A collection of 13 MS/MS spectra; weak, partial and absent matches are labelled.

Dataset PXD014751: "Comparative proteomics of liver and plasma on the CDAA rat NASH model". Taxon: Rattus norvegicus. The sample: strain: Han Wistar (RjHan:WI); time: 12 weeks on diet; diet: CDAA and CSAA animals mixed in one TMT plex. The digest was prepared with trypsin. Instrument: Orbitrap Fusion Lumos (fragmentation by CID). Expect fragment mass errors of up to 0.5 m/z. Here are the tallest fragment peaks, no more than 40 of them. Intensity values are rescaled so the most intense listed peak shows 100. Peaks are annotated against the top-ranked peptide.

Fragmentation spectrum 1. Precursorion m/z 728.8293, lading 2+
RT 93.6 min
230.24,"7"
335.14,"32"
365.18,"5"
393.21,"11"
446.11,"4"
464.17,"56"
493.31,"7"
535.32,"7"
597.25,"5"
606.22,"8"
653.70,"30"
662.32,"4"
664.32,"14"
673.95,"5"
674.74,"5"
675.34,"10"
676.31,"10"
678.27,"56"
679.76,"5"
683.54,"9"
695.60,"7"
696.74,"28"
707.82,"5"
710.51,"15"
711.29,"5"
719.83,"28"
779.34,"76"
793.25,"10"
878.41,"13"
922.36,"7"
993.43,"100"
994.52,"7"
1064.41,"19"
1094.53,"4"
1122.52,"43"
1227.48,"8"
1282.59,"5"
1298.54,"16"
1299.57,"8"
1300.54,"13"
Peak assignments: 335.14 y2 +C(+57.02)R | 464.17 y3 +E | 678.27 y5 +VD | 793.25 y6 +D | 922.36 y7 +E | 1064.41 y9 +AA | 393.21 b1 +(+229.16)-Y | 535.32 b3 +AA | 664.32 b4 +E | 779.34 b5 +D | 878.41 b6 +V | 1122.52 b8 +DE | 1282.59 b9 +C(+57.02) | 365.18 a1 | 1094.53 a8 | 993.43 y8 or b7 | 719.83 p-H2O++
Potential peptides: {"(+229.16)-YAAEDVDEC(+57.02)R": "high"}
Calculated monoisotopic mass: 1455.6503 Da | Protein match: Mannan-binding lectin serine protease 2 (Masp2, Q9JJS8) | Measured neutral mass: 1455.644 Da

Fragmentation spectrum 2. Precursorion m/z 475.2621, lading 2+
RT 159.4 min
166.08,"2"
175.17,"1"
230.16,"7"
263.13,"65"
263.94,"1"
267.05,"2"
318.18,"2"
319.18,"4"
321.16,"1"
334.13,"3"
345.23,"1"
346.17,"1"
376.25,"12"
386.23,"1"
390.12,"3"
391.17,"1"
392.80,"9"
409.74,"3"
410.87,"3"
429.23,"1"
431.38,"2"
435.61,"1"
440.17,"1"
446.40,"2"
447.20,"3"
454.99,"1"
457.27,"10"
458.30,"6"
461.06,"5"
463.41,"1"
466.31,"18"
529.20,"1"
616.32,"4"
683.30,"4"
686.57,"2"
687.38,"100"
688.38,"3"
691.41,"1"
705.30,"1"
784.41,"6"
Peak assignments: 166.08 y1 +F | 263.13 y2 +P | 334.13 y3 +A | 616.32 b4 | 687.38 b5 +A | 784.41 b6 +P | 466.31 p-H2O++ | 688.38 b5 isotope
Potential peptides: {"(+229.16)-TDVAAPF": "fairly high"}
Calculated monoisotopic mass: 948.5119 Da | Measured neutral mass: 948.510 Da

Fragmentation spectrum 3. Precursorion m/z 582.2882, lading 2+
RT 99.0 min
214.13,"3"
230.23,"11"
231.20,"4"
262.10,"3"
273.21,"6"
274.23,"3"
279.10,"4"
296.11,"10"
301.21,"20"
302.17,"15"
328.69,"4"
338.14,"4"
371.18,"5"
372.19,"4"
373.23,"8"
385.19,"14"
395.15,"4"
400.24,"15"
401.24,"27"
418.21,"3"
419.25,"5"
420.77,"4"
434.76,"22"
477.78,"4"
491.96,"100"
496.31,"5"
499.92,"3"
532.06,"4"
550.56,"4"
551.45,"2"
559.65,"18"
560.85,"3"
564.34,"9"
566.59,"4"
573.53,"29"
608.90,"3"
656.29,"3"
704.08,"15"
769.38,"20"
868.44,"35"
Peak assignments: 296.11 y2 +NY | 395.15 y3 +V | 496.31 b2 +(+229.16)-EH | 656.29 b3 +C(+57.02) | 769.38 b4 +I | 385.19 b4++ | 868.44 b5 +V | 434.76 b5++ | 491.96 b6++ +N | 279.10 y2-NH3 | 573.53 p-H2O++
Potential peptides: {"(+229.16)-EHC(+57.02)IVNY": "high"}
Calculated monoisotopic mass: 1162.5644 Da | Protein match: Carboxymethylenebutenolidase homolog (Cmbl, Q7TP52) | Measured neutral mass: 1162.562 Da

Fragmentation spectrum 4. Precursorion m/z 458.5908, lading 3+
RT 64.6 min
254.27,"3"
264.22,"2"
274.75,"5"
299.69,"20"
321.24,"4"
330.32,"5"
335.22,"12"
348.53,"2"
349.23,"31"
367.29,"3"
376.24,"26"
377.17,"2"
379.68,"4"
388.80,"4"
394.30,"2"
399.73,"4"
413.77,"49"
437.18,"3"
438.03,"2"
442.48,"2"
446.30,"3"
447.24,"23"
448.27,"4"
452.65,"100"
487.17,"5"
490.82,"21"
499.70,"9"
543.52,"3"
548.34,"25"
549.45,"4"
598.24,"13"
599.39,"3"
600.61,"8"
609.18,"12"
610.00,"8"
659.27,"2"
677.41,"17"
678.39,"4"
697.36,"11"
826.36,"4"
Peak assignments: 376.24 y1 +K(+229.16) | 447.24 y2 +A | 548.34 y3 +T | 274.75 y3++ | 677.41 y4 +E | 388.80 y5++ +V | 367.29 b1 +(+229.16)-H | 264.22 b2++ +C(+57.02) | 598.24 b3 +A | 299.69 b3++ | 697.36 b4 +V | 349.23 b4++ | 826.36 b5 +E | 413.77 b5++ | 499.70 b7++ +TA | 490.82 b7-H2O++ | 452.65 p-H2O+++ | 377.17 y1 isotope | 448.27 y2 isotope | 549.45 y3 isotope | 599.39 b3 isotope | 678.39 y4 isotope
Potential peptides: {"(+229.16)-HC(+57.02)AVETAK(+229.16)": "high"}
Calculated monoisotopic mass: 1372.7539 Da | Protein match: Mitochondrial dicarboxylate carrier (Slc25a10, O89035) | Measured neutral mass: 1372.751 Da

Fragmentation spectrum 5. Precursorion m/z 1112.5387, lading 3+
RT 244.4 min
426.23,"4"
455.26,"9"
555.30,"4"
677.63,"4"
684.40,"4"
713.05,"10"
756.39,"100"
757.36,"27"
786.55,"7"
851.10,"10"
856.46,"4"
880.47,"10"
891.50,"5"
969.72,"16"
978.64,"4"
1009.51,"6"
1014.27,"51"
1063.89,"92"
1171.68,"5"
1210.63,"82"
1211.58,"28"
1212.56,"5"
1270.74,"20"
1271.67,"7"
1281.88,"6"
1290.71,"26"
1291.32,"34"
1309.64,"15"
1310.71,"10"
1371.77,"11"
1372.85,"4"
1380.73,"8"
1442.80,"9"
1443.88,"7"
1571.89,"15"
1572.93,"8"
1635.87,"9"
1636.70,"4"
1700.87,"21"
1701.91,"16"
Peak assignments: 756.39 y7 | 1210.63 y11 | 1309.64 y12 +V | 1380.73 y13 +A | 1635.87 y16 +PSA | 1171.68 b9 | 1270.74 b10 +V | 1371.77 b11 +T | 1442.80 b12 +A | 1571.89 b13 +E | 786.55 b13++ | 1700.87 b14 +E | 851.10 b14++ | 978.64 b17++ +PSA | 1014.27 b18++ +A | 1063.89 b19++ +V | 1290.71 b23++ | 969.72 b17-H2O++ | 1281.88 b23-H2O++ | 757.36 y7 isotope | 1211.58 y11 isotope | 1271.67 b10 isotope | 1310.71 y12 isotope | 1372.85 b11 isotope | 1443.88 b12 isotope | 1572.93 b13 isotope | 1636.70 y16 isotope | 1701.91 b14 isotope
Potential peptides: {"(+229.16)-LGLGIDEDEVTAEEPSAAVPDEIPPLEGDE": "fairly high"}
Calculated monoisotopic mass: 3334.6031 Da | Measured neutral mass: 3334.594 Da

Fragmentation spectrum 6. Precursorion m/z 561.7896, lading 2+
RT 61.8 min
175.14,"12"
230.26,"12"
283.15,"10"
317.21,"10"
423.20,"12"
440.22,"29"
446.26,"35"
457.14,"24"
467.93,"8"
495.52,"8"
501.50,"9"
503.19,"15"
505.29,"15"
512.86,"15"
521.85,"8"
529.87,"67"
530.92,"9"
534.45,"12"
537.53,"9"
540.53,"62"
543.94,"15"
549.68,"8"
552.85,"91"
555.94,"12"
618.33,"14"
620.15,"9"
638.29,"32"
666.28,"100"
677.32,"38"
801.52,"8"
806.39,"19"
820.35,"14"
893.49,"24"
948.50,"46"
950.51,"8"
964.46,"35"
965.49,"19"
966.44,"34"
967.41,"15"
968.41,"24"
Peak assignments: 175.14 y1 +R | 457.14 y4 +PGQ | 677.32 y6 +GY | 806.39 y7 +E | 317.21 b1 +(+229.16)-S | 446.26 b2 +E | 503.19 b3 +G | 666.28 b4 +Y | 820.35 b6 +PG | 948.50 b7 +Q | 440.22 y4-NH3 | 552.85 p-H2O++
Potential peptides: {"(+229.16)-SEGYPGQR": "high"}
Calculated monoisotopic mass: 1121.5668 Da | Protein match: Serine hydroxymethyltransferase (Shmt1, Q6TXG7) | Measured neutral mass: 1121.565 Da

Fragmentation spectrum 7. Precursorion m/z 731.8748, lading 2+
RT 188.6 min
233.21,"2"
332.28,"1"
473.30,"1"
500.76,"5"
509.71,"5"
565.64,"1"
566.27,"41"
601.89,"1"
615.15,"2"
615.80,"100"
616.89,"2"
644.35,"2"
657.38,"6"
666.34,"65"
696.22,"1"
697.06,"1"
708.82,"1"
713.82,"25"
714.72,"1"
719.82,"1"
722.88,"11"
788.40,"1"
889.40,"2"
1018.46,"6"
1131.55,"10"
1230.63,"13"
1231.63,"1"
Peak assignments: 233.21 y2 +TL | 332.28 y3 +V | 473.30 b2 +(+229.16)-NE | 788.40 b5 +EDA | 889.40 b6 +T | 1018.46 b7 +E | 1131.55 b8 +L | 1230.63 b9 +V | 657.38 y6-H2O | 722.88 p-H2O++ | 1231.63 b9 isotope
Potential peptides: {"(+229.16)-NEEDATELVTL": "fairly high"}
Calculated monoisotopic mass: 1461.7402 Da | Protein match: Ubiquitin-like modifier-activating enzyme 1 (Uba1, Q5U300) | Measured neutral mass: 1461.735 Da

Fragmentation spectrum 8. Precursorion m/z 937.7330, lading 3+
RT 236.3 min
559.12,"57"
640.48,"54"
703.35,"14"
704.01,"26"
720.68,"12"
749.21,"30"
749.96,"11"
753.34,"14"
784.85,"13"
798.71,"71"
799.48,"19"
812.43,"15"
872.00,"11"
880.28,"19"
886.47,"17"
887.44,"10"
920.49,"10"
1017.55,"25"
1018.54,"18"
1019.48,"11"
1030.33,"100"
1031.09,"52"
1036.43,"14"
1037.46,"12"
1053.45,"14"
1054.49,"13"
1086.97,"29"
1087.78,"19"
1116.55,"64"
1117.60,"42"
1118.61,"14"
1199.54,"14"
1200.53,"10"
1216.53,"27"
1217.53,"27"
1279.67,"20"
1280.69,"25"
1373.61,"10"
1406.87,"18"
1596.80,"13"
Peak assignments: 753.34 y6 | 1053.45 y9 +DNA | 1216.53 y10 +Y | 886.47 b6 | 1017.55 b7 +M | 1116.55 b8 +V | 1279.67 b9 +Y | 749.21 b11++ +C(+57.02)G | 798.71 b12++ +V | 880.28 b13++ +Y | 1030.33 b16++ +DNA | 1086.97 b17++ +L | 920.49 y8-H2O | 1036.43 y9-NH3 | 1199.54 y10-NH3 | 640.48 b9++ or y5 | 887.44 b6 isotope | 1018.54 b7 isotope | 1037.46 y9-NH3 isotope | 1117.60 b8 isotope | 1200.53 y10-NH3 isotope
Potential peptides: {"(+229.16)-TLDPDDMVYC(+57.02)GVYDNALDNDNY": "fairly high"}
Calculated monoisotopic mass: 2810.1890 Da | Protein match: Glycogen debranching enzyme (Agl, A6HVA9) | Measured neutral mass: 2810.177 Da

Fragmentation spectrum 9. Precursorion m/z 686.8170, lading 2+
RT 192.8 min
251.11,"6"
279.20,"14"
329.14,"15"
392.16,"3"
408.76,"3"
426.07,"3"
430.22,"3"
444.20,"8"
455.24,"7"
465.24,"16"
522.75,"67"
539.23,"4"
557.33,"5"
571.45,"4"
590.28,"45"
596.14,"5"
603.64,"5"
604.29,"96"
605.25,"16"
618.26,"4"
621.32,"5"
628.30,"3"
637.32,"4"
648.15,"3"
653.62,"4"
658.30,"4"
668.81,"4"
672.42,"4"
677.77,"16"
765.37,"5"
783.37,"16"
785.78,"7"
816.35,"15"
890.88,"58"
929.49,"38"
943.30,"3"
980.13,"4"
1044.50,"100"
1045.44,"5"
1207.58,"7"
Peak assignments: 329.14 y2 +YF | 444.20 y3 +D | 557.33 y4 +L | 783.37 y6 +PE | 943.30 y7 +C(+57.02) | 430.22 b2 +(+229.16)-EA | 590.28 b3 +C(+57.02) | 816.35 b5 +PE | 929.49 b6 +L | 1044.50 b7 +D | 1207.58 b8 +Y | 539.23 y4-H2O | 765.37 y6-H2O | 677.77 p-H2O++ | 1045.44 b7 isotope
Potential peptides: {"(+229.16)-EAC(+57.02)PELDYF": "high"}
Calculated monoisotopic mass: 1371.6220 Da | Protein match: Fatty acid synthase (Fasn, P12785) | Measured neutral mass: 1371.619 Da

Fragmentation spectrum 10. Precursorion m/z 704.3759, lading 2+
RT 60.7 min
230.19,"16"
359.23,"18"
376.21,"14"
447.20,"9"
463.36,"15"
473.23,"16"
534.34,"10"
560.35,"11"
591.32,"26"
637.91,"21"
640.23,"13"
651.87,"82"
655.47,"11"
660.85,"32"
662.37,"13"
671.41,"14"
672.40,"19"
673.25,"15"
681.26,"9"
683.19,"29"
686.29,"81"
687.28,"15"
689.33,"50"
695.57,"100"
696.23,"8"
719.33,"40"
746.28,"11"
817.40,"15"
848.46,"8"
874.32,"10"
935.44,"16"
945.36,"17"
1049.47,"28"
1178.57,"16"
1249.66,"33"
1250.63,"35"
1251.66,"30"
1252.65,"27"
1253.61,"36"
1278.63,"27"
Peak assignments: 463.36 y2 +K(+229.16)S | 534.34 y3 +A | 591.32 y4 +G | 662.37 y5 +A | 719.33 y6 +G | 848.46 y7 +E | 935.44 y8 +S | 1049.47 y9 +N | 359.23 b1 +(+229.16)-E | 473.23 b2 +N | 560.35 b3 +S | 689.33 b4 +E | 746.28 b5 +G | 817.40 b6 +A | 874.32 b7 +G | 945.36 b8 +A | 651.87 b9++ +K(+229.16) | 671.41 b4-H2O | 672.40 b4-NH3 | 695.57 p-H2O++ | 696.23 p-NH3++
Potential peptides: {"(+229.16)-ENSEGAGAK(+229.16)S": "high"}
Calculated monoisotopic mass: 1406.7407 Da | Protein match: Prefoldin subunit 2 (Pfdn2, B0BN18) | Measured neutral mass: 1406.737 Da

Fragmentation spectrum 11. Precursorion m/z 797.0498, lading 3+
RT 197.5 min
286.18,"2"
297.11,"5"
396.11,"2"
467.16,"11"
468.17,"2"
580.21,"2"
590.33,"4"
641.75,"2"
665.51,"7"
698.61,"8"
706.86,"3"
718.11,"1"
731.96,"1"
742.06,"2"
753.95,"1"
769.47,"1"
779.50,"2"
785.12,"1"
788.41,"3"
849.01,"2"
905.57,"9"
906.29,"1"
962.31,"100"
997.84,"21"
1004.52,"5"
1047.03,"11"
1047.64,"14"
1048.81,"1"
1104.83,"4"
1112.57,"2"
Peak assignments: 297.11 y2 +DY | 467.16 y4 +AV | 849.01 b13++ | 905.57 b14++ +L | 962.31 b15++ +I | 997.84 b16++ +A | 1047.03 b17++ +V | 1104.83 b18++ +D | 468.17 y4 isotope
Potential peptides: {"(+229.16)-ELAC(+57.02)DDPETEHVALIAVDY": "fairly high"}
Calculated monoisotopic mass: 2388.1358 Da | Protein match: Alpha-2-HS-glycoprotein (Ahsg, P24090) | Measured neutral mass: 2388.128 Da

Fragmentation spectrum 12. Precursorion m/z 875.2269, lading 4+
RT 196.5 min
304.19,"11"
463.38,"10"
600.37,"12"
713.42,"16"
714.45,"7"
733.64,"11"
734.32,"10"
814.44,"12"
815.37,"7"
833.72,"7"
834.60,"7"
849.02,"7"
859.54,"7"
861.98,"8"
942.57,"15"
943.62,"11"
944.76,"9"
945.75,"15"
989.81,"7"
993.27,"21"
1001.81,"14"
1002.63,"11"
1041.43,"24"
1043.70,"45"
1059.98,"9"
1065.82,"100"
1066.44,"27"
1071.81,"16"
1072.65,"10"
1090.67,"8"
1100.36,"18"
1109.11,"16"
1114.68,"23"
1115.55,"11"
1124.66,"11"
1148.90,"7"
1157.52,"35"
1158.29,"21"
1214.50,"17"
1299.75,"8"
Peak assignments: 304.19 y2 +ER | 942.57 y11++ | 993.27 y12++ +T | 1043.70 y13++ +T | 1100.36 y14++ +I | 1157.52 y15++ +D | 1214.50 y16++ +L | 600.37 b3 +(+229.16)-IQE | 713.42 b4 +I | 814.44 b5 +T | 1299.75 b9 | 989.81 b19+++ | 1065.82 b21+++ +LN(+0.98) | 714.45 b4 isotope | 815.37 b5 isotope
Potential peptides: {"(+229.16)-IQEITEQLDITTSEYEK(+229.16)EK(+229.16)LN(+0.98)ER": "fairly high"}
Calculated monoisotopic mass: 3496.8757 Da | Measured neutral mass: 3496.878 Da

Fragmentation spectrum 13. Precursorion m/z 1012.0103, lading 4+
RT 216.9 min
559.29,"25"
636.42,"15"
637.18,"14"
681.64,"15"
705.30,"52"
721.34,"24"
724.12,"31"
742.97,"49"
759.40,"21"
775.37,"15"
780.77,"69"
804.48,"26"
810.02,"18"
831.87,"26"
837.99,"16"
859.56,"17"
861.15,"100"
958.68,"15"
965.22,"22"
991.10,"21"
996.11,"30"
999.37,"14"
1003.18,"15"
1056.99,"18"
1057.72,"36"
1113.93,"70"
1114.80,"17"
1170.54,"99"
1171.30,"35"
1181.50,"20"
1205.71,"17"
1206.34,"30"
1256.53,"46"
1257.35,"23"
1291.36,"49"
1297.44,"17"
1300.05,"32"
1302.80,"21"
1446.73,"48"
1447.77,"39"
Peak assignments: 559.29 y4 | 759.40 y6 +SL | 1446.73 y13 | 724.12 y13++ | 965.22 b15++ | 1056.99 b17++ +LA | 1113.93 b18++ +L | 1170.54 b19++ +I | 1205.71 b20++ +A | 1256.53 b21++ +T | 1300.05 b22++ +S | 1447.77 y13 isotope
Potential peptides: {"(+229.16)-SEAWADNRLPLTDTELALIATSPEGADM(+15.99)ASLQQQR selected as M+1": "medium", "(+229.16)-SEAWADN(+0.98)RLPLTDTELALIATSPEGADM(+15.99)ASLQQQR": "very low"}
The 1 Da shift has two readings: isotope or deamidation.
Protein match: Perilipin (Plin3, A0A8I6A147) | Measured neutral mass: 4044.012 Da (M+1 peak)